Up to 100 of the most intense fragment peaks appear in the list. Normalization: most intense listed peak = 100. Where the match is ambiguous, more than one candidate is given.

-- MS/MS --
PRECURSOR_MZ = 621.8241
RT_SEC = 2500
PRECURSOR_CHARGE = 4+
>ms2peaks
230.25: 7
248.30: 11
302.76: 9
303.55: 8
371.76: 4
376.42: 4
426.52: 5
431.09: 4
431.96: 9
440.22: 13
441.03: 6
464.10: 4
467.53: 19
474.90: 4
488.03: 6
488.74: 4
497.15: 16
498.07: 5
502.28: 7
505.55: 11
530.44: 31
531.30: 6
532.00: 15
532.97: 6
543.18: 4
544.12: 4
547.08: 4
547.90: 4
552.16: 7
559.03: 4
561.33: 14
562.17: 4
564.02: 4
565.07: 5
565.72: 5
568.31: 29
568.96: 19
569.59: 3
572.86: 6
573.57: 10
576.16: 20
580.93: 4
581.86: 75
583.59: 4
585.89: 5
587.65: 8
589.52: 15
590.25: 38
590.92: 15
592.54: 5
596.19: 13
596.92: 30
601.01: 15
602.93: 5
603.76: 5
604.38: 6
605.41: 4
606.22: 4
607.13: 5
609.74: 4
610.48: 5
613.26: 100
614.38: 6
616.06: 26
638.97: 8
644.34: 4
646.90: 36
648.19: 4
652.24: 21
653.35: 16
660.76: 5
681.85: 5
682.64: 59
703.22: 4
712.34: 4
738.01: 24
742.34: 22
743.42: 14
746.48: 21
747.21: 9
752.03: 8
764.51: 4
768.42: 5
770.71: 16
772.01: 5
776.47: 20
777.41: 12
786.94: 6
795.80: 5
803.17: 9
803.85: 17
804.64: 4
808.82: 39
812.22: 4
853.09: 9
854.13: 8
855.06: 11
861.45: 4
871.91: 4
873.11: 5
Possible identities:
  [TMT6plex]-YHPDHNQGDEEAK[TMT6plex]EK[TMT6plex], 99%
Modified residues: a TMT 6/10/11-plex tag on the N-terminus, a TMT 6/10/11-plex tag on K13 and a TMT 6/10/11-plex tag on K15; Chemical formula: C99[13C]12H169N26[15N]3O35; Calculated mass: 2483.2650 Da; Precursor error: +0.9 ppm; Backbone bonds with an ion: 9 of 14; Species: Paratrimastix pyriformis
Annotated peaks: 581.86 y(11)(3+), 682.64 y(8)(2+), 590.25 b(8)(2+), 530.44 b(2), 742.34 b(4), 746.48 y(9)(2+), 776.47 b(11)(2+), 467.53 y(4)(2+), 532.00 y(5)(2+), 561.33 b(7)(2+), 440.22 b(5)(2+), 431.96 y(3)(2+) or b(9)(3+), 531.30 b(2) M+1, 376.42 y(1)

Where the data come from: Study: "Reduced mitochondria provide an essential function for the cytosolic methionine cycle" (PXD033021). The origin of the sample is Paratrimastix pyriformis. Sample conditions: material: cells; tmt channels: differential centrifugation subcellular fractions (LOPIT). Cleaved with trypsin. Tandem mass spectra were obtained on Orbitrap Fusion by means of CID fragmentation. Fragment masses are of low resolution, good to about 0.5 m/z.